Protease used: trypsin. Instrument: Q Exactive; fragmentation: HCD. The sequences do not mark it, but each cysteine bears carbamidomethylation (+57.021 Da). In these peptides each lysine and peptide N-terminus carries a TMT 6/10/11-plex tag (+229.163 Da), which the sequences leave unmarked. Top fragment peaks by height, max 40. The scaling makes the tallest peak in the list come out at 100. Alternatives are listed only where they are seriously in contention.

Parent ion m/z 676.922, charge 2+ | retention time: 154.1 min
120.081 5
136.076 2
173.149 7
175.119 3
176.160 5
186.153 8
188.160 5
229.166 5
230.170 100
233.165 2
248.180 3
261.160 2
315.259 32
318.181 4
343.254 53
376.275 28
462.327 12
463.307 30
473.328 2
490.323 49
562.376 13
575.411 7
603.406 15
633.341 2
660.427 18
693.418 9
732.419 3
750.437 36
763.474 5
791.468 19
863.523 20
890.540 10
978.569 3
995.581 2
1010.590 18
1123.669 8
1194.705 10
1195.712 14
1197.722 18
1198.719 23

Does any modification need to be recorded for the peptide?
No modification to report.

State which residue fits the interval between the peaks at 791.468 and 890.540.
Taking the difference yields 99.072, in agreement with valine (V), residue mass 99.068.

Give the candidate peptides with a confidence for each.
LFIGMVSK (99%)

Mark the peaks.
mz,ion
120.081,imm. F
230.170,whole tag
233.165,int. FI-CO
261.160,int. FI
315.259,a1
318.181,int. FIG
343.254,b1
376.275,y1
462.327,a2
463.307,y2
490.323,b2
562.376,y3
575.411,a3
603.406,b3
660.427,b4
693.418,y4
750.437,y5
763.474,a5
791.468,b5
863.523,y6
890.540,b6
1010.590,y7